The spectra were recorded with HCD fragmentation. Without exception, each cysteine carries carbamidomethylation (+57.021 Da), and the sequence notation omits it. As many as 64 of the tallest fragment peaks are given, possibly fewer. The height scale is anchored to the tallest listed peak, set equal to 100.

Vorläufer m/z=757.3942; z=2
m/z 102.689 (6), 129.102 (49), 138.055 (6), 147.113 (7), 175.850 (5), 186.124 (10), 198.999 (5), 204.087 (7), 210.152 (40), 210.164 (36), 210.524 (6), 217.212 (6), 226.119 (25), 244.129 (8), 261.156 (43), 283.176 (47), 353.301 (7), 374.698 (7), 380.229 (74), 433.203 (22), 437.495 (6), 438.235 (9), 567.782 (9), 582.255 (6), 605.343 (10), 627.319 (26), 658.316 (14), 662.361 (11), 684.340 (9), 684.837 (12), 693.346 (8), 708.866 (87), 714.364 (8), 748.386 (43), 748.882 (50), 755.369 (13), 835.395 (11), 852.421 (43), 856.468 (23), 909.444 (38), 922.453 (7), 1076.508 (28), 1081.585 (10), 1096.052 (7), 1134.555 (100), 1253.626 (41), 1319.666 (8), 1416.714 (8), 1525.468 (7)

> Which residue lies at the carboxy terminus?
Residue: lysine (K).

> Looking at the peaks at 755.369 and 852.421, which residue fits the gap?
The match is proline (P): gap 97.052, residue mass 97.053.

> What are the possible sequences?
1. PPGKPQGPPPQGDNK (0.99)

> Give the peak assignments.
  129.10 y1-H2O
  147.11 y1
  186.12 GK internal
  226.12 PQ internal
  244.13 y2-NH3
  261.16 y2
  283.18 PGK internal
  380.23 b4
  433.20 y4
  567.78 y11++
  605.34 b6
  627.32 b13++
  658.32 y6
  662.36 b7
  684.34 b14++
  684.84 b14++ M+1
  708.87 y14++
  748.39 parent-H2O++
  748.88 parent-NH3++
  755.37 y7
  835.40 y8-NH3
  852.42 y8
  856.47 b9
  909.44 y9
  1081.59 b11
  1134.56 y11
  1253.63 b13
  1319.67 y13
  1416.71 y14

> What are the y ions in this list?
y1, y2, y4, y6, y7, y8, y9, y11, y13 and y14.

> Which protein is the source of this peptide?
Basic salivary proline-rich protein 2 (PRB2, P02812), residues 155 to 169.